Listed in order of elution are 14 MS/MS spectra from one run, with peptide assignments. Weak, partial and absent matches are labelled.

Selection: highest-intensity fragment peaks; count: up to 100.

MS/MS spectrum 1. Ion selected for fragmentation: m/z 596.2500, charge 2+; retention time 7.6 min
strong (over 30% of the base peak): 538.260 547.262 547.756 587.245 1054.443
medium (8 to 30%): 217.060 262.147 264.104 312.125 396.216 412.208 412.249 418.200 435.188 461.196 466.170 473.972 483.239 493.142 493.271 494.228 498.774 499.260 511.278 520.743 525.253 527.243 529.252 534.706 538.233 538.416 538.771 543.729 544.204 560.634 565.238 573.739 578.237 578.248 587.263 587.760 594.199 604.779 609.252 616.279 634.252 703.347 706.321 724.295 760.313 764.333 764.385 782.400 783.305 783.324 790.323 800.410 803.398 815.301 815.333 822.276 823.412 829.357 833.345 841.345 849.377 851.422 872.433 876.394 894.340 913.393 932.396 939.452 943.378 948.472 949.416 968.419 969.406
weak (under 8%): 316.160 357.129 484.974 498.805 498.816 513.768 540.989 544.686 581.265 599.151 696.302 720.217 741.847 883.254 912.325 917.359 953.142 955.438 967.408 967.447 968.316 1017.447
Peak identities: y5-H2O at 511.278; precursor-H3PO4 2+ at 547.262; b6-H3PO4 at 565.238; precursor-H2O 2+ at 587.245; y8-H2O at 782.400; y8 at 800.410; y9-H2O at 949.416; y9 at 967.408; y10 at 1054.443
ID: HSS(+79.97)PSSPTSPK
Estimated confidence: 0.50
Competing matches: HSSPSSPTS(+79.97)PK, 0.15; HSSPSS(+79.97)PTSPK, 0.10

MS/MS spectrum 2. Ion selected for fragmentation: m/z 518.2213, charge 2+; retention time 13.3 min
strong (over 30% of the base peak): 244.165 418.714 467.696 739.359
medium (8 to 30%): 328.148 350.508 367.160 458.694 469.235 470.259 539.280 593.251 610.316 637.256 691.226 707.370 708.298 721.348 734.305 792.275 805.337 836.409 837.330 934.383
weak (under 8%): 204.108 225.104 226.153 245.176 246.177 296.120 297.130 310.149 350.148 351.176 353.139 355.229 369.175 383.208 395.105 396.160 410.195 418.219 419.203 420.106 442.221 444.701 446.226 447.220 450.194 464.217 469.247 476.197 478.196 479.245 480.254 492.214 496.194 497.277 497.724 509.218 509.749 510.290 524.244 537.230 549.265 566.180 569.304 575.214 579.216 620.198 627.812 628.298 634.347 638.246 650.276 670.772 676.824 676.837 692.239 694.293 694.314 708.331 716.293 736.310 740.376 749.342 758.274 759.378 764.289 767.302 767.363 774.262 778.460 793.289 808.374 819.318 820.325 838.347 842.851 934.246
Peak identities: y2-H2O at 226.153; y2 at 244.165; b3 at 328.148; y8-H3PO4 2+ at 418.714; y8-H2O 2+ at 458.694; y8 2+ at 467.696; precursor-H3PO4 2+ at 469.235; y4 at 470.259; precursor-H2O 2+ at 509.218; y5-H3PO4 at 539.280; b5 at 566.180; y6-H3PO4 at 610.316; y5 at 637.256; internal PEAS(+79.97)PE at 691.226; b7-H3PO4 at 694.314; y6 at 708.298; y7-H3PO4 at 739.359; b7-H2O at 774.262; b7 at 792.275; y7-H2O at 819.318; y7-NH3 at 820.325; y8-H3PO4 at 836.409; y7 at 837.330; y8 at 934.383
ID: TPEAS(+79.97)PEPK
Estimated confidence: 0.99
Calculated mass: 1034.4322 Da
Matched intensity: 54%
Bonds covered: 6 of 8
From protein: 26S proteasome non-ATPase regulatory subunit 1 (PSMD1, Q99460)
Protein positions: 311-319

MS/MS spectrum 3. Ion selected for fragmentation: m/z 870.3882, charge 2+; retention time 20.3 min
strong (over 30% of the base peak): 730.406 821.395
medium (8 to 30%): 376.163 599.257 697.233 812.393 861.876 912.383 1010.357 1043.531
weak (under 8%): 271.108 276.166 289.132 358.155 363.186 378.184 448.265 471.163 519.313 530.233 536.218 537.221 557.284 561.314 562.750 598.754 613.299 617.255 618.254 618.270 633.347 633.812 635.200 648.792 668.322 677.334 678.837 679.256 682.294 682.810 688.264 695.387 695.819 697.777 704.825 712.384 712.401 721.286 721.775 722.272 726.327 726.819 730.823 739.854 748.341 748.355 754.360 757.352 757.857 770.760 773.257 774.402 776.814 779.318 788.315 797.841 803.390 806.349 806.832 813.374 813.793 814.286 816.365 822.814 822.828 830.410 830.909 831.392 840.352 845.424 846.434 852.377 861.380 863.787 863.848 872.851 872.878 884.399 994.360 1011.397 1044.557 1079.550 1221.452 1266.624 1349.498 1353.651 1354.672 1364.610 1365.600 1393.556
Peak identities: b2 at 289.132; b3-H2O at 358.155; b3 at 376.163; y5 at 519.313; b5 at 530.233; b6-H3PO4 at 599.257; y6 at 633.347; y13-H3PO4 2+ at 633.812; internal PGS(+79.97)PTD at 635.200; y14-H3PO4 2+ at 677.334; y13 2+ at 682.810; b13-H2O 2+ at 688.264; b6 at 697.233; b14-H3PO4 2+ at 704.825; y7-H2O at 712.401; y14 2+ at 726.327; y7 at 730.406; b15-H3PO4 2+ at 748.341; y15-H3PO4 2+ at 757.352; b15-H2O 2+ at 788.315; y15-NH3 2+ at 797.841; y15 2+ at 806.349; precursor-H3PO4 2+ at 821.395; y8 at 845.424; precursor-H2O 2+ at 861.380; precursor-NH3 2+ at 861.876; b9-H3PO4 at 912.383; b9 at 1010.357; y10 at 1043.531; b11 at 1221.452; y13-H3PO4 at 1266.624; y14-H3PO4 at 1353.651; y13 at 1364.610; b13 at 1393.556
ID: KC(+57.02)SPGS(+79.97)PTDPNATLSK
Estimated confidence: 0.99
Calculated mass: 1738.7597 Da
Matched intensity: 66%
Bonds covered: 10 of 15
From protein: Forkhead box protein J2 (FOXJ2, Q9P0K8)
Protein positions: 41-56

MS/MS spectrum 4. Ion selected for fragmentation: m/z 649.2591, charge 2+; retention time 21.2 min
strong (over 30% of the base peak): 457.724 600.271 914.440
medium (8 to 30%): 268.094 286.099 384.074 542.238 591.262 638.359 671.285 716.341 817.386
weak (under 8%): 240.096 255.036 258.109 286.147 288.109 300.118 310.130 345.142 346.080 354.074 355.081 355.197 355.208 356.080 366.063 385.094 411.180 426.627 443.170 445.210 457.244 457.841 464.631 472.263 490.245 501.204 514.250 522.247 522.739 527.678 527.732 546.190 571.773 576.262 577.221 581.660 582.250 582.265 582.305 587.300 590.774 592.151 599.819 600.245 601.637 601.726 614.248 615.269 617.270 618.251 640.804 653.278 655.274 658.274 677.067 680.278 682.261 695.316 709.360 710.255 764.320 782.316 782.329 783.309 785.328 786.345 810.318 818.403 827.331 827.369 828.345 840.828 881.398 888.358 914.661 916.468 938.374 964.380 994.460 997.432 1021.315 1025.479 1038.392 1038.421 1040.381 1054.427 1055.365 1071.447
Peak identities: b2 at 255.036; b3-H3PO4 at 286.099; y3-H2O at 355.197; a3 at 356.080; b3-H2O at 366.063; b3 at 384.074; y8 2+ at 457.724; y9 2+ at 522.247; internal PTEDV at 542.238; y5 at 587.300; precursor-H3PO4 2+ at 600.271; internal PTEDVE at 671.285; y6 at 716.341; y7 at 817.386; b8-H3PO4 at 827.331; y8 at 914.440; y9-H2O at 1025.479
ID: S(+79.97)SEPTEDVEPK
Estimated confidence: 0.70
Competing matches: SS(+79.97)EPTEDVEPK, 0.25
From protein: Trans-Golgi network integral membrane protein 2 (TGOLN2, O43493)
Protein positions: 314-324

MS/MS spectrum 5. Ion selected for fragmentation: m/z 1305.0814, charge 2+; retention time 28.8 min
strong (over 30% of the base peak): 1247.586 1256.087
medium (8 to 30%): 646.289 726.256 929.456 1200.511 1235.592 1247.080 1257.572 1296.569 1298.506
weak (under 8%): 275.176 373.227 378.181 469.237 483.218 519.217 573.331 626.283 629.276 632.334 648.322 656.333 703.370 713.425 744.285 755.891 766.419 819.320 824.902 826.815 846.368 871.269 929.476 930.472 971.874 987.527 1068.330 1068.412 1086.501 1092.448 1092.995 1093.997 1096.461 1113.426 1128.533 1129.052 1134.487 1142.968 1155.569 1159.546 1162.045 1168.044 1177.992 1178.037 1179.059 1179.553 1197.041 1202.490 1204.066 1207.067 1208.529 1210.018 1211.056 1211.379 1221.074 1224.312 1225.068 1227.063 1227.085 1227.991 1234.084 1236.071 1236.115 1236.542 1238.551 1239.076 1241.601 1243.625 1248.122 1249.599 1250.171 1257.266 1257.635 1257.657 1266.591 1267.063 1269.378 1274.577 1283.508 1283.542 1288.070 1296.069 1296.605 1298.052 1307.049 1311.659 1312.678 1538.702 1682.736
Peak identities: y6 at 632.334; b5 at 646.289; y12 2+ at 656.333; y7 at 703.370; y9 at 929.476; y9 iso1 at 930.472; y11 at 1155.569; b11-H3PO4 at 1200.511; precursor-H3PO4 2+ at 1256.087; precursor-H2O 2+ at 1296.069; precursor-NH3 2+ at 1296.569; b11 at 1298.506; y12 at 1311.659
ID: TRSWDSSS(+79.97)PVDRPEPEAASPTTR
Estimated confidence: 0.25
Competing matches: TRSWDS(+79.97)SSPVDRPEPEAASPTTR, 0.25; T(+79.97)RSWDSSSPVDRPEPEAASPTTR, 0.15; TRSWDSS(+79.97)SPVDRPEPEAASPTTR, 0.15

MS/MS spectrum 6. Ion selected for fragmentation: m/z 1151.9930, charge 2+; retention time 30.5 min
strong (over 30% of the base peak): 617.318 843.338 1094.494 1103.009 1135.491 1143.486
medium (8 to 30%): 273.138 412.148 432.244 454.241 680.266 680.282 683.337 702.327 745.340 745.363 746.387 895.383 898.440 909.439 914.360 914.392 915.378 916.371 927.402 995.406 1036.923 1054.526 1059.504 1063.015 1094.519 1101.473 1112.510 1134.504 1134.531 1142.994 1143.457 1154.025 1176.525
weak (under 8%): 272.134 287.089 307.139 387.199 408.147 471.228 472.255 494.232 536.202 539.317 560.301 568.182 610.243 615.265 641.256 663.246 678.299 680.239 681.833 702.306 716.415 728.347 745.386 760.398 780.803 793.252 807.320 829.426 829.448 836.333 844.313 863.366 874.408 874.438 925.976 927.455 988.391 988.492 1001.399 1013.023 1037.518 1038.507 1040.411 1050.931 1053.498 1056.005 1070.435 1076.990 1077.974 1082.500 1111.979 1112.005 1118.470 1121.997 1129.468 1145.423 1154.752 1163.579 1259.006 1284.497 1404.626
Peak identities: b2 at 272.134; y4 at 432.244; b4-H3PO4 at 454.241; y5 at 560.301; y6 at 617.318; b6-NH3 at 663.246; b6 at 680.282; y7-NH3 at 728.347; b7-H3PO4 at 745.363; y7 at 745.386; b7 at 843.338; y8 at 874.438; b8 at 914.392; b9 at 1001.399; y10 at 1059.504; b20-NH3 2+ at 1070.435; a10 at 1101.473; precursor-H3PO4 2+ at 1103.009; b10 at 1129.468; precursor-H2O 2+ at 1142.994; precursor-NH3 2+ at 1143.486
ID: RDS(+79.97)LGAYASQDANEQGQDLGK
Estimated confidence: 0.98
Calculated mass: 2301.9863 Da
Matched intensity: 35%
Bonds covered: 12 of 20
From protein: 182 kDa tankyrase-1-binding protein (TNKS1BP1, Q9C0C2)
Protein positions: 891-911

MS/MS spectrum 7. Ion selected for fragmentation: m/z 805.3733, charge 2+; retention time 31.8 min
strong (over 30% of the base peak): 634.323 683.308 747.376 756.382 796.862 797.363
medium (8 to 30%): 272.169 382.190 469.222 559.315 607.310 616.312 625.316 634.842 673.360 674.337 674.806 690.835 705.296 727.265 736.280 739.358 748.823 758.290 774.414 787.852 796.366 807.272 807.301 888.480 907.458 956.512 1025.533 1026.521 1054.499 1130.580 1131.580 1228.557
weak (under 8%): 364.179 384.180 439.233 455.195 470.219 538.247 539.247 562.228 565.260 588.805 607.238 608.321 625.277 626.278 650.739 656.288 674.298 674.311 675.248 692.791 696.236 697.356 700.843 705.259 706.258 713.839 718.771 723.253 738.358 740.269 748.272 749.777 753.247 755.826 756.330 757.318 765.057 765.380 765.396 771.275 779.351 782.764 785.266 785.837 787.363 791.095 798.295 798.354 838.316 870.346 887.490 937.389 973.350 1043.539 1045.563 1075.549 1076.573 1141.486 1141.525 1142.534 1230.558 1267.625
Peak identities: y2 at 272.169; b3-H2O at 364.179; b3 at 382.190; b4 at 469.222; b5-H2O at 538.247; y5 at 559.315; b6-H3PO4 at 625.277; y12-H3PO4 2+ at 634.323; y6 at 673.360; y12-H2O 2+ at 674.311; y12-NH3 2+ at 674.806; y12 2+ at 683.308; b6 at 723.253; b7-H3PO4 at 738.358; y13 2+ at 748.823; precursor-H3PO4 2+ at 756.382; y7 at 774.414; precursor-H2O 2+ at 796.366; precursor-NH3 2+ at 796.862; precursor-NH3 2+ iso1 at 797.363; y8 at 887.490; b8 at 937.389; y9-H3PO4 at 956.512; y10-H3PO4 at 1043.539; y9 at 1054.499; y11-H3PO4 at 1130.580; y10 at 1141.525; y11 at 1228.557; y12-H3PO4 at 1267.625
ID: LMHSSS(+79.97)LTNSSIPR
Estimated confidence: 0.95
Calculated mass: 1608.7331 Da
Matched intensity: 48%
Bonds covered: 10 of 13
From protein: 3',5'-cyclic-AMP phosphodiesterase 4D (PDE4D, Q08499)
Protein positions: 370-383

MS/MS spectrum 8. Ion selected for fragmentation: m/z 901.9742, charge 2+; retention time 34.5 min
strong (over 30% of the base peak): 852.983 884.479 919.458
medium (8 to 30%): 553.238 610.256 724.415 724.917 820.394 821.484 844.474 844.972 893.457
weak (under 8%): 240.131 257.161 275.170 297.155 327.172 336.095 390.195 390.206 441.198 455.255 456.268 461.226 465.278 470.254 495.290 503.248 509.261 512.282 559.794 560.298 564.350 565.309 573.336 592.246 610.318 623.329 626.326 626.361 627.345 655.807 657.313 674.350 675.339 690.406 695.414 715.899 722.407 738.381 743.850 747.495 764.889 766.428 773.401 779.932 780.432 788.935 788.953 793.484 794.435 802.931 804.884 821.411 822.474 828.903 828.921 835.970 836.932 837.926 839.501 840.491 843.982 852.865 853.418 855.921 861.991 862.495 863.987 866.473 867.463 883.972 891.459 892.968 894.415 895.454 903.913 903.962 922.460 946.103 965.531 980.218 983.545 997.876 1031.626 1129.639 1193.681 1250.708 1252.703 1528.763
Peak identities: b2-H2O at 240.131; y2-H2O at 257.161; y2 at 275.170; y3 at 390.195; b4-H3PO4 at 455.255; y4 at 461.226; internal PLNVA at 495.290; b5-H3PO4 at 512.282; b4 at 553.238; y5 at 560.298; b10 2+ at 565.309; b11-H3PO4 2+ at 573.336; b5-H2O at 592.246; b5 at 610.256; internal PLNVAD at 610.318; y6-NH3 at 657.313; y6 at 674.350; b14-H3PO4 2+ at 715.899; b7-H3PO4 at 722.407; y14-H3PO4 2+ at 724.415; y14-H3PO4 2+ iso1 at 724.917; b14 2+ at 764.889; y14 2+ at 773.401; b15-H3PO4 2+ at 779.932; b15-H3PO4 2+ iso1 at 780.432; y15-H3PO4 2+ at 788.935; b7 at 820.394; b8-H3PO4 at 821.484; b15 2+ at 828.921; y15 2+ at 837.926; precursor-H3PO4 2+ at 852.983; y8-H2O at 866.473; y8-NH3 at 867.463; y8 at 884.479; precursor-H2O 2+ at 892.968; precursor-NH3 2+ at 893.457; b8 at 919.458; y9-H2O at 965.531; y9 at 983.545; b10-H3PO4 at 1031.626; y11 at 1193.681; y12 at 1250.708; b14 at 1528.763
ID: KES(+79.97)KGPIVPLNVADQK
Estimated confidence: 0.99
Calculated mass: 1801.9339 Da
Matched intensity: 72%
Bonds covered: 12 of 15
From protein: Solute carrier family 12 member 2 (SLC12A2, P55011)
Protein positions: 992-1007

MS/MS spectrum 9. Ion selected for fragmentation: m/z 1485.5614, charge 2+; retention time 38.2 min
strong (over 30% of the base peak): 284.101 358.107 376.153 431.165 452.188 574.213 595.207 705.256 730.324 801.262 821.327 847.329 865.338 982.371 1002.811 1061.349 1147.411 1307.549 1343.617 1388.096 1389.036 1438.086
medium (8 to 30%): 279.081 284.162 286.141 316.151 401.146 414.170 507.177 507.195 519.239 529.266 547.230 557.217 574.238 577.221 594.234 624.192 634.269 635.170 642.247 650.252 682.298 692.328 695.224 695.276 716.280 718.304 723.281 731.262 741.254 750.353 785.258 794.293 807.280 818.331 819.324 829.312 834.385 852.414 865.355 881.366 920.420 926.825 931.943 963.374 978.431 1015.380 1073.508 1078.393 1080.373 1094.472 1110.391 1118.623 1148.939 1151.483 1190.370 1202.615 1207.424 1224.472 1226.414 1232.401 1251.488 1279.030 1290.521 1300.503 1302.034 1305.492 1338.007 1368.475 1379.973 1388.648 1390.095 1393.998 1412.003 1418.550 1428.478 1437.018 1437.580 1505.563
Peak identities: b3 at 376.153; b4 at 507.195; y4 at 519.239; b5 at 594.234; y5 at 634.269; a6 at 695.276; b6-H2O at 705.256; b6 at 723.281; b7 at 794.293; y6 at 801.262; y7-H3PO4 at 818.331; b8-H2O at 847.329; b8 at 865.338; b9 at 978.431; y8-H2O at 1061.349; b14-NH3 at 1418.550; y12-H3PO4 at 1437.580
ID: VEM(+15.99)MSEAALNGNGDDLNNYDS(+79.97)DDQEK
Estimated confidence: 0.85
Calculated mass: 2969.1216 Da
Matched intensity: 23%
Bonds covered: 10 of 25
From protein: CAP-Gly domain-containing linker protein 1 (CLIP1, P30622)
Protein positions: 1344-1369

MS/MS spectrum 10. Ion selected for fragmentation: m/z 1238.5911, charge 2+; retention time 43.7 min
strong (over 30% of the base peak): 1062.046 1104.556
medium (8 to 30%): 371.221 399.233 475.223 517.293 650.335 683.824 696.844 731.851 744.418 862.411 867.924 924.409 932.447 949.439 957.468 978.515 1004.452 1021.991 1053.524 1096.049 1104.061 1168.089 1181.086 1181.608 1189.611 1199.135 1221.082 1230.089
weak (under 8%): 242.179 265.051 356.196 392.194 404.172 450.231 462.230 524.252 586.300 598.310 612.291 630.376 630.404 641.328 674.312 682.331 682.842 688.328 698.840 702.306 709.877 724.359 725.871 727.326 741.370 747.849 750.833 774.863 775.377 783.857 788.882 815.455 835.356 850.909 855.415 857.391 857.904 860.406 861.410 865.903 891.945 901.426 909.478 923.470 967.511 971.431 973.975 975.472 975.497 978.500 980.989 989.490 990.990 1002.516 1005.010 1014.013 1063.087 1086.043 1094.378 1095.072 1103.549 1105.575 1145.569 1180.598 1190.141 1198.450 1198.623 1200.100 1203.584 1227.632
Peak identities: y3-H2O at 371.221; b5-H3PO4 at 450.231; internal YANL at 462.230; y4 at 517.293; y5 at 630.376; internal PPNQGR at 650.335; y6 at 744.418; y7 at 815.455; b18-H2O 2+ at 971.431; y8 at 978.515; y19-NH3 2+ at 1053.524; y19 2+ at 1062.046; y20-H3PO4 2+ at 1103.549
ID: ATT(+79.97)PPNQGRPDSPVYANLQELK
Estimated confidence: 0.70
Competing matches: ATTPPNQGRPDS(+79.97)PVYANLQELK, 0.10
From protein: Rho GTPase-activating protein 12 (ARHGAP12, Q8IWW6)
Protein positions: 229-250

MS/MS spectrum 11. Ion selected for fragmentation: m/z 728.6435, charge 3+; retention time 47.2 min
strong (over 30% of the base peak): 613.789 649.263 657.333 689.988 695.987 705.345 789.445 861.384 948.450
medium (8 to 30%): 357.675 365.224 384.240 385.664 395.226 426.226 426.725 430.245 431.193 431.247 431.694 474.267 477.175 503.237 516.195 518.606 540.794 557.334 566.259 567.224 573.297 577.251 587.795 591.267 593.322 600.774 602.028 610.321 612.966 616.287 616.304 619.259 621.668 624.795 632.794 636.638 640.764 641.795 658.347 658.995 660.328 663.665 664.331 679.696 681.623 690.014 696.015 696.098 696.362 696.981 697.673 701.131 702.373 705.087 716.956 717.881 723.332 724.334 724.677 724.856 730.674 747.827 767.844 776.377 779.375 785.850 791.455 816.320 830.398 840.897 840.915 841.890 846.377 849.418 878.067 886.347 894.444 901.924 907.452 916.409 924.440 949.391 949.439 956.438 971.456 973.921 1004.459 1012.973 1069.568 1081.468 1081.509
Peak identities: b6-H2O 2+ at 357.675; y3 at 365.224; y7 2+ at 395.226; b7 2+ at 431.193; b7 2+ iso1 at 431.694; y5 at 593.322; b5 at 619.259; b11-H3PO4 2+ at 649.263; precursor-H3PO4 3+ at 695.987; y7 at 789.445; b7 at 861.384; y16-H3PO4 2+ at 924.440; y8 at 956.438
ID: THDHQLESS(+79.97)LS(+79.97)PVEVFAK
Estimated confidence: 0.45
Competing matches: THDHQLES(+79.97)SLS(+79.97)PVEVFAK, 0.40
From protein: Kinetochore-associated protein DSN1 homolog (DSN1, Q9H410)
Protein positions: 20-37

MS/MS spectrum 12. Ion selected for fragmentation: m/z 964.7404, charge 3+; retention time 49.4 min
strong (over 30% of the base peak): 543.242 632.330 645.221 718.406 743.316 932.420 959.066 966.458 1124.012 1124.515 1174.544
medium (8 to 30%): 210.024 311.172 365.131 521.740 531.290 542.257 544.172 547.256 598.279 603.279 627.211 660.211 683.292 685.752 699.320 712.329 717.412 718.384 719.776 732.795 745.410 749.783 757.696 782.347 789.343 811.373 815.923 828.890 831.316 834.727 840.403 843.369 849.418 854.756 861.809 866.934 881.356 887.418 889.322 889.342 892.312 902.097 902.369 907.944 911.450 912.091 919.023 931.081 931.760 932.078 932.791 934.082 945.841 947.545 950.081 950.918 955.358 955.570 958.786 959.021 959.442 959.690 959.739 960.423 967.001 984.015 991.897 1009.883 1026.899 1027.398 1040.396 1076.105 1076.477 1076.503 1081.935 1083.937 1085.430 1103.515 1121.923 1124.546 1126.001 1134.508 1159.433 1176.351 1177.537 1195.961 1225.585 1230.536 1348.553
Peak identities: b6 at 598.279; y5 at 632.330; y6 at 745.410; b8 at 840.403; y14-H2O 2+ at 902.369; b9 at 911.450; precursor-H3PO4 3+ at 932.078; precursor-H3PO4 3+ iso1 at 932.420; b16 2+ at 945.841; precursor-NH3 3+ at 959.066; b17 2+ at 1009.883; y16 2+ at 1026.899; y16 2+ iso1 at 1027.398; b19-H2O 2+ at 1121.923
ID: AKDPDAELAC(+57.02)SMQY(+79.97)DDQELEQLSR
Estimated confidence: 0.80
Competing matches: AKDPDAELAC(+57.02)S(+79.97)MQYDDQELEQLSR, 0.10
From protein: Lateral signaling target protein 2 homolog (ZFYVE28, Q9HCC9)
Protein positions: 324-347

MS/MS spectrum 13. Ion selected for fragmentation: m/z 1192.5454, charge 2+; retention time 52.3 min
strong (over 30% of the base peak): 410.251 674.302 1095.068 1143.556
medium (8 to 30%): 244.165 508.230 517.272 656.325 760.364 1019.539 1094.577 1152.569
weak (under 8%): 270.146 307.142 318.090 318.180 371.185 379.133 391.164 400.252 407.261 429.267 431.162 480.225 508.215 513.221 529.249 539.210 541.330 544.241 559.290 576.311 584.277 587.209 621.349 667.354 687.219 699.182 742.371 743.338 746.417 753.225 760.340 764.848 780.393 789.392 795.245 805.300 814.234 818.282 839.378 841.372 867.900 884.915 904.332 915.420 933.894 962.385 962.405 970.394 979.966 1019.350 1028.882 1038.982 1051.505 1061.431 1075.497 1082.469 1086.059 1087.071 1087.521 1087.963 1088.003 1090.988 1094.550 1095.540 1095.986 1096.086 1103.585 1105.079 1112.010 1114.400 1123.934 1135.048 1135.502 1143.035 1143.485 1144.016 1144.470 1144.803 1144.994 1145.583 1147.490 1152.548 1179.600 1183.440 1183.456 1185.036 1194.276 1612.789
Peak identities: b4-H3PO4 at 410.251; b4 at 508.230; y5 at 517.272; y10-H2O 2+ at 529.249; b6-H3PO4 at 674.302; y7-NH3 at 743.338; y7 at 760.364; y9 at 962.405; y10 at 1075.497; precursor-H3PO4 2+ at 1143.556; y15 at 1612.789
ID: GRLT(+79.97)PS(+79.97)PDIIVLSDNEASSPR
Estimated confidence: 0.90
Calculated mass: 2383.0822 Da
Matched intensity: 33%
Bonds covered: 6 of 20
From protein: Transcriptional repressor p66-beta (GATAD2B, Q8WXI9)
Protein positions: 117-137

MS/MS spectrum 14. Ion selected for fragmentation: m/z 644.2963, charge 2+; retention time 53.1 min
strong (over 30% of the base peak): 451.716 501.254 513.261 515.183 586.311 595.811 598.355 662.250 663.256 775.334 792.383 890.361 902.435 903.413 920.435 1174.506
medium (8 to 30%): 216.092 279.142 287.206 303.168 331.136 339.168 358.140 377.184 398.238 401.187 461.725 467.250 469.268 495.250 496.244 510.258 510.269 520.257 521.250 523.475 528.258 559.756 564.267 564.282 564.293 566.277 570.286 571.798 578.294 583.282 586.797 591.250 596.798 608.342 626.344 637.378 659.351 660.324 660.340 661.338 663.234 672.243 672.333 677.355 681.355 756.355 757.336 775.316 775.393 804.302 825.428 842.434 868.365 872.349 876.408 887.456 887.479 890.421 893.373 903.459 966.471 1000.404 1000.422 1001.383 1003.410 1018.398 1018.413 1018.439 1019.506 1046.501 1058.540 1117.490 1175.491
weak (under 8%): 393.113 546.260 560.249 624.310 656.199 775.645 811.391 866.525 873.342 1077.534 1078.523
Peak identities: y3-H3PO4 at 303.168; b4 at 398.238; b5-H2O at 495.250; y9-H3PO4 2+ at 510.258; b5 at 513.261; y4 at 515.183; y5-H3PO4 at 564.267; a6 at 598.355; b6-H2O at 608.342; b6 at 626.344; y5 at 662.250; y6-H3PO4 at 677.355; y6 at 775.334; y7-H3PO4 at 792.383; y7-H2O at 872.349; y7-NH3 at 873.342; b8 at 887.456; y7 at 890.361; y8-H3PO4 at 920.435; y8-H2O at 1000.404; y8-NH3 at 1001.383; y8 at 1018.413; y9-H3PO4 at 1019.506; y9 at 1117.490; y10 at 1174.506
ID: LGVQDLFNSS(+79.97)K
Estimated confidence: 0.70
Competing matches: LGVQDLFNS(+79.97)SK, 0.30
From protein: Leukocyte elastase inhibitor (SERPINB1, P30740)
Protein positions: 291-301

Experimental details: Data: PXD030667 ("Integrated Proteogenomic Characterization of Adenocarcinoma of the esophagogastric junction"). Biological source: Homo sapiens. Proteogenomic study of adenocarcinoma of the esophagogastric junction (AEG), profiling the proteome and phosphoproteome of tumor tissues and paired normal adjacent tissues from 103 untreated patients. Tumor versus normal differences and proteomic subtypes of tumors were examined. Peptides were generated by digestion with trypsin. Mass spectrometer: autoflex.